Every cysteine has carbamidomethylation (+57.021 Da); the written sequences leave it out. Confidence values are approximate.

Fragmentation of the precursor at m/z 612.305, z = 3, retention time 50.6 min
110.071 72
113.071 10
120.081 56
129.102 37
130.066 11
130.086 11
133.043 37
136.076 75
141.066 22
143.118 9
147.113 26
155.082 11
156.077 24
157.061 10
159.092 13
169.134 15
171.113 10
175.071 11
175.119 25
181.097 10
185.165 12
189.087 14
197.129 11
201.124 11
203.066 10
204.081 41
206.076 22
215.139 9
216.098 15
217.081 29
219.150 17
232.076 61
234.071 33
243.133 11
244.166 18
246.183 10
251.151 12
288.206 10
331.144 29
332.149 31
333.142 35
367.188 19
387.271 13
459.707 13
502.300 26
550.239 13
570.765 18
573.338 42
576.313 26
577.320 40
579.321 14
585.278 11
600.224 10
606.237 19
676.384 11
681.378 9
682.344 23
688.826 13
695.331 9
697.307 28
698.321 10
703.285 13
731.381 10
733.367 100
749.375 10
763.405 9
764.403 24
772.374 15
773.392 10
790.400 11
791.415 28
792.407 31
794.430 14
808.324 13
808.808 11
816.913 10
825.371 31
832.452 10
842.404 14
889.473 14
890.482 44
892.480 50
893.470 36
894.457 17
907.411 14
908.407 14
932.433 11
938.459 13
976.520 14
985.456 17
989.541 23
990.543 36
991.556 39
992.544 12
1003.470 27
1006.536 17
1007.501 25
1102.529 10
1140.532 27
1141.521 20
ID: VSNLHMYSAVCADVIR
Posterior probability: 0.99
Other possibilities: nothing close
Modifications: only the fixed ones; Calculated mass: 1833.8866 Da; Backbone bonds with an ion: 9 of 15; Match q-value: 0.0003; Species: Mus musculus; Measured neutral mass: 1833.893 Da; Order not fixed by the main ion series: V1-M6, Y7-S8
Fragment matches: 175.12: y1, 288.21: y2, 387.27: y3, 502.30: y4, 573.34: y5, 733.37: y6, 367.19: y6 2+, 682.34: b6, 932.43: b8, 1003.47: b9, 1102.53: b10, 985.46: b9-H2O, 331.14: internal-AVC, 110.07: immonium H, 133.04: immonium C(cam), 136.08: immonium Y

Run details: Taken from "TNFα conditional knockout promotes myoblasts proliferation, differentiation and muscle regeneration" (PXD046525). The specimen is from Mus musculus. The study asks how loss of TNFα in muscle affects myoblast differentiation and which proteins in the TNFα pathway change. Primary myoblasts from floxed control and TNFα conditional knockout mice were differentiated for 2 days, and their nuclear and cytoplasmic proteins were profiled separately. Sample details: material: primary myoblasts; genotype: floxed control (Tnf flox); time: 2 days differentiation; extract: cytoplasmic protein fraction. Digest: trypsin. Instrument: Orbitrap Exploris 480 (fragmentation by HCD).